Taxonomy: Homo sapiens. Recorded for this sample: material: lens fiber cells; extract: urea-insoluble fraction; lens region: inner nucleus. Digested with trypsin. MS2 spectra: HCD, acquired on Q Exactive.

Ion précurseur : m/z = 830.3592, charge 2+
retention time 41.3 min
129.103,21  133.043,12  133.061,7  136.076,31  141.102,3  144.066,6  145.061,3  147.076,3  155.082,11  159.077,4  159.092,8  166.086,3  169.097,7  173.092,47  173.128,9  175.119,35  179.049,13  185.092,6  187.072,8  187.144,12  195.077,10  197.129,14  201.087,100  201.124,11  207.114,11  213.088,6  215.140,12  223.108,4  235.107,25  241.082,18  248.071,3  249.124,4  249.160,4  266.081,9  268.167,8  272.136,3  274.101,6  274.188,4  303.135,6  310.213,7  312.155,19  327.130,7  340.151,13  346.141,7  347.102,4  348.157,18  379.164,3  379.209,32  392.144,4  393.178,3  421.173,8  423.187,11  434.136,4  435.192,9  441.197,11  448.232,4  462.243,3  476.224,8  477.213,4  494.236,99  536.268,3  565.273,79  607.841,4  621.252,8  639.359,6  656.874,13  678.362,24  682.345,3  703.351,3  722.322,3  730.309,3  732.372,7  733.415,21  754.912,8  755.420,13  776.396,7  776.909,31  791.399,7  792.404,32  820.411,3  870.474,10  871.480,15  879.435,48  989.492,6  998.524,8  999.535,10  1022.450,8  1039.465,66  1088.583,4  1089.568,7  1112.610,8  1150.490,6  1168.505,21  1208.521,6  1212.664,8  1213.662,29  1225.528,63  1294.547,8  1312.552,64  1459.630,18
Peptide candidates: {"AEFSGEC(+57.02)SNLADRGF": 0.99}
Molecular formula: C69H102N20O26S; Share of listed intensity explained: 57%; Bond coverage: 13 of 14; Protein's organism: Homo sapiens; Precursor neutral mass: 1658.704 Da
What each peak is:
- imm C(cam), 133.043
- internal SG, 145.061
- internal GE-CO, 159.077
- y1, 166.086
- a2, 173.092
- internal GE, 187.072
- b2, 201.087
- internal FS-CO, 207.114
- y2, 223.108
- internal FS, 235.107
- internal C(+57.02)S, 248.071
- internal DR, 272.136
- internal GEC(+57.02), 347.102
- b3, 348.157
- y3, 379.209
- internal EFSG, 421.173
- internal SGEC(+57.02), 434.136
- b4, 435.192
- y4-H2O, 476.224
- y4-NH3, 477.213
- y4, 494.236
- y5, 565.273
- b6, 621.252
- y6, 678.362
- y7, 792.404
- y8, 879.435
- y9, 1039.465
- y10-H2O, 1150.490
- y10, 1168.505
- y11, 1225.528
- y12-H2O, 1294.547
- y12, 1312.552
- y13, 1459.630